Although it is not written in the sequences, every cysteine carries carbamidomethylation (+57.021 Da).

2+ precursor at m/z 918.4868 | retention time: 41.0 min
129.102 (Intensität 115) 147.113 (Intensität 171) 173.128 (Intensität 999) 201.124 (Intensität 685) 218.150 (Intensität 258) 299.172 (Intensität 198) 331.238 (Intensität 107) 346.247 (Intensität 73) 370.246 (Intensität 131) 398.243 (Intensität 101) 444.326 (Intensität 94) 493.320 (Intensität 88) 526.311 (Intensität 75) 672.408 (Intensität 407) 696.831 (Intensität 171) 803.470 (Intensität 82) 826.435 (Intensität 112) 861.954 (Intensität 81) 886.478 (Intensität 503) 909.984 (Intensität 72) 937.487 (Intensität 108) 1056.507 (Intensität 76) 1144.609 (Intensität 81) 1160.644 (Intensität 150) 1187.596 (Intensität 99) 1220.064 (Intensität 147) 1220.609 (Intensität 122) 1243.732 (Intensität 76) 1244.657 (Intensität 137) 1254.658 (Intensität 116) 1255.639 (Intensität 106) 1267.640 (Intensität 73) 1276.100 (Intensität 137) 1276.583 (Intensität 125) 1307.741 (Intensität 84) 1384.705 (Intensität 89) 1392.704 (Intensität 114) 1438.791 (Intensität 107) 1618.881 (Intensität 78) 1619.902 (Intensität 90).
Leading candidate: LANVMM[+15.9949]GPYRQDLLAK
Chance of being right: 60%
Other contenders: LANVM[+15.9949]MGPYRQDLLAK 30%
Source protein: Vinculin (VCL, P18206) | Location: 529-544 | Organism: Homo sapiens | Precursor neutral mass: 1834.959 Da
Marked peaks (first sequence):
mz,ion
129.102,y(1)-H2O
147.113,y(1)
201.124,y(2)-NH3
218.150,y(2)
299.172,b(3)
331.238,y(3)
370.246,a(4)
398.243,b(4)
444.326,y(4)
696.831,b(12)++
826.435,y(14)++
861.954,y(15)++
909.984,precursor-NH3++
1160.644,y(10)

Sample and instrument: Material from Homo sapiens was analysed. Protein digestion was performed with trypsin. Which fragmentation method? HCD.